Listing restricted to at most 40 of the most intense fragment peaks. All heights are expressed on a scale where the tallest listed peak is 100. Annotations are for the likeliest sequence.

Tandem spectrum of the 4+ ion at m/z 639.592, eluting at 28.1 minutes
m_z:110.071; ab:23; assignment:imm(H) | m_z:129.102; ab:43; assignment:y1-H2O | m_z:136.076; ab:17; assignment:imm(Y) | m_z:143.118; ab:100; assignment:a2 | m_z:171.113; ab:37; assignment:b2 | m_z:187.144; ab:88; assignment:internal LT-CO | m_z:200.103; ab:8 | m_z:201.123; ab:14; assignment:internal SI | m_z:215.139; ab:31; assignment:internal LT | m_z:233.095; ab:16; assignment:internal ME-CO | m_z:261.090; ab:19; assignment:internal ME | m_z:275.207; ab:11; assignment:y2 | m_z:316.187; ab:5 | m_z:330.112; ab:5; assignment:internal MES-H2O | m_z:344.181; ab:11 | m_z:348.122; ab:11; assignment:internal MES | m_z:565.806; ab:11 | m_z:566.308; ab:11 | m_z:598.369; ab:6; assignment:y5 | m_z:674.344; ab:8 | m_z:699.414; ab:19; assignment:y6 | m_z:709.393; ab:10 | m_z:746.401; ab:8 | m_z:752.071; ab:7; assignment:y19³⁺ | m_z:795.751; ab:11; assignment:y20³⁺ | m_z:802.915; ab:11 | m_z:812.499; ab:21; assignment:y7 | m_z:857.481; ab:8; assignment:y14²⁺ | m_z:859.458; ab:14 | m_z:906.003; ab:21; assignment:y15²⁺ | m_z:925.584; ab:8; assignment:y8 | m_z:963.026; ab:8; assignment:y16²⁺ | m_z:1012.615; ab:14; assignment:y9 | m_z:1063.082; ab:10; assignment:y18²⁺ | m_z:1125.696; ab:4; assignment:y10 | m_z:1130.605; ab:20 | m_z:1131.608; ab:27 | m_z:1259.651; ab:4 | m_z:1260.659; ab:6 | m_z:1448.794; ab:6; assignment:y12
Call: AVMESINPHKYC(+57.02)LSILTSHVKK [99%]
Molecular formula: C113H187N31O32S2 | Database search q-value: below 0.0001 | Protein: Elongator complex protein 1 (ELP1, O95163) | Measured neutral mass: 2554.339 Da

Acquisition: The material is from Homo sapiens. Protein cleavage by trypsin. Fragmentation used: HCD.